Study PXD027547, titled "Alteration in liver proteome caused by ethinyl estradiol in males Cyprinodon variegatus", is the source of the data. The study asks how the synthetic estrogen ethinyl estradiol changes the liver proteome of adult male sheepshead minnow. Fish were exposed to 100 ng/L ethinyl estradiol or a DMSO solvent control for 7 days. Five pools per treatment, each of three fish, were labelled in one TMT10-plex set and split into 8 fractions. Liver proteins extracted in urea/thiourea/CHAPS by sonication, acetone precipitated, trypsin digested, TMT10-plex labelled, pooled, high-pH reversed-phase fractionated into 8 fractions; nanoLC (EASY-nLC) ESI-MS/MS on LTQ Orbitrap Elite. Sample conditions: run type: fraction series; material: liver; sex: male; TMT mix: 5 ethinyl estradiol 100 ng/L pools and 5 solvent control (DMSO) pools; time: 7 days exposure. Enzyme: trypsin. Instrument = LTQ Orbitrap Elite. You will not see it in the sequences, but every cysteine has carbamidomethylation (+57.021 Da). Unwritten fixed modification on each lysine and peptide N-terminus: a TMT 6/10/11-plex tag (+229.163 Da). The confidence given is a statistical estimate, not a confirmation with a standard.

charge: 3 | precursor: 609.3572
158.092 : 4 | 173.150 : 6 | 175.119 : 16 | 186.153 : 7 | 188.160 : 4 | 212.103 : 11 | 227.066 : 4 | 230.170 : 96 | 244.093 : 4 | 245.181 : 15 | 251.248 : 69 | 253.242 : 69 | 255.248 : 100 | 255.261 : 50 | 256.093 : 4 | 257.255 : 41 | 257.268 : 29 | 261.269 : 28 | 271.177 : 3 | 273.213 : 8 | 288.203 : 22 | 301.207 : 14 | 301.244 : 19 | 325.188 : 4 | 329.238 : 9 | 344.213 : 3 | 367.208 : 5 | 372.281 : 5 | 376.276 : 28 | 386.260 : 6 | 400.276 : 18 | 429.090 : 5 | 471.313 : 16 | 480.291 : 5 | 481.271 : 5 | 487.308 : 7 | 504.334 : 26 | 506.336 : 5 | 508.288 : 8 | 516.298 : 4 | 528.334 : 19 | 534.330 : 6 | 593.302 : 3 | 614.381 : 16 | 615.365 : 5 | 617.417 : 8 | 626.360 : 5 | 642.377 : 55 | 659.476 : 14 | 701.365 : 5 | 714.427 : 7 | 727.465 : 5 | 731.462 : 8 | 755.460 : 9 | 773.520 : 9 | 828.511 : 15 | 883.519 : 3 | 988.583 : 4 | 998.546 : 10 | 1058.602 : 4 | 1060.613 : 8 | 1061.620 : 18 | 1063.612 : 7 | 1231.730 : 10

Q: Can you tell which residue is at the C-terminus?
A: Lysine, written K.

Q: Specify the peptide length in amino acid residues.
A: 13 amino acid residues.

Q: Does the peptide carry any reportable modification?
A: No, nothing to report.

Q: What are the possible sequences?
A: AVAGNIQDPNLQK (very strong, 99%)

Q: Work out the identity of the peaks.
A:
- tag ion, 230.170
- b5+, 642.377
- y1+, 376.276
- y2+, 504.334
- b4+, 528.334
- b2+, 400.276
- a5+, 614.381
- b3+, 471.313
- y5+, 828.511
- b1+, 301.207
- b8+, 998.546
- b6+, 755.460
- y3+, 617.417
- a1+, 273.213
- y4+, 731.462
- y2-NH3+, 487.308
- y4-NH3+, 714.427
- a2+, 372.281
- a6+, 727.465
- int PNL, 325.188
- b7+, 883.519